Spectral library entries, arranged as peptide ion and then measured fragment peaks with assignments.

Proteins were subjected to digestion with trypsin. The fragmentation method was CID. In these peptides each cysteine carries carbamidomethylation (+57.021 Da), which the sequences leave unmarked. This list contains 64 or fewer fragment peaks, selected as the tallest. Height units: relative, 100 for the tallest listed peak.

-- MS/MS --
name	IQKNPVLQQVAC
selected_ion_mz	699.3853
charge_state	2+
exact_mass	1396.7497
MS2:
70.0643 ... 26 <imm P>
86.0956 ... 72 <imm L/I>
101.1558 ... 19
129.1002 ... 34
179.0479 ... 56 <y1>
187.1089 ... 63
242.1474 ... 81 <b2>
250.0872 ... 100 <y2>
257.2578 ... 15
282.6523 ... 43
286.1311 ... 17
299.1640 ... 20
323.1769 ... 33
335.2132 ... 27
349.1519 ... 63 <y3>
377.1978 ... 25
414.5393 ... 17
415.2459 ... 16
457.7829 ... 14
476.7632 ... 25
484.2873 ... 84 <b4>
497.2961 ... 13
503.2563 ... 17
510.8054 ... 28
547.3542 ... 28
549.3046 ... 18
560.6176 ... 22
561.1541 ... 30
561.3596 ... 28
565.8396 ... 59 <b10-18^2+>
570.2296 ... 40
574.8359 ... 22 <b10^2+>
575.8492 ... 35
577.8149 ... 26
583.2940 ... 25
587.2728 ... 25
587.6849 ... 15
596.3636 ... 18
599.1464 ... 17
602.3489 ... 46
605.2730 ... 46 <y5>
616.9643 ... 18
643.4437 ... 20
649.9302 ... 39
650.3445 ... 40
657.2303 ... 19
669.2833 ... 32
690.2948 ... 19
718.3586 ... 33 <y6>
719.0099 ... 16
793.4916 ... 34 <b7>
793.8265 ... 13
913.5199 ... 24
914.4708 ... 29 <y8>
914.5116 ... 26
915.1921 ... 28
1027.5851 ... 22
1049.6061 ... 21 <b9>
1128.5259 ... 52
1134.6184 ... 30
1148.6523 ... 24
1149.6757 ... 35
1168.6874 ... 14
1220.7101 ... 19
Match confidence: confident